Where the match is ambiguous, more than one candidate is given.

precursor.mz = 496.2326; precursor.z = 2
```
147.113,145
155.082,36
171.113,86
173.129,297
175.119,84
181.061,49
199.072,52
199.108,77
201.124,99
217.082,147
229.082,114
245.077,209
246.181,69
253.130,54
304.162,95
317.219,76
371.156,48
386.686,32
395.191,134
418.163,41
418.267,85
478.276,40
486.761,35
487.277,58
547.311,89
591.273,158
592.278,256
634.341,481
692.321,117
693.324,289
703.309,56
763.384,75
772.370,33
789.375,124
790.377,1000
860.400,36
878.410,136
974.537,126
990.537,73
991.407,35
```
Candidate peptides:
1) [Acetyl]-ADESETAVK	99%
Molecular formula: C40H66N10O19; Theoretical neutral mass: 990.4506 Da; Matched intensity: 27%; From protein: Glycylpeptide N-tetradecanoyltransferase 1 (Nmt1, O70310)
Fragment ions: 147.113 y1, 201.124 y4-17^2+, 229.082 b2, 246.181 y2, 317.219 y3, 418.267 y4, 547.311 y5, 634.341 y6, 763.384 y7, 860.400 y8-18, 878.410 y8

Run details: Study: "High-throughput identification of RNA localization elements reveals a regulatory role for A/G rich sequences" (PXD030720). Sample species: Mus musculus. Conditions of this sample: material: RNA pull-down eluate from differentiated neuronal cell lysate; extract: desthiobiotinylated RNA affinity purification. Protein cleavage by trypsin. Instrument: Q Exactive HF. The software merged each recognised isotope cluster into one peak at charge 1.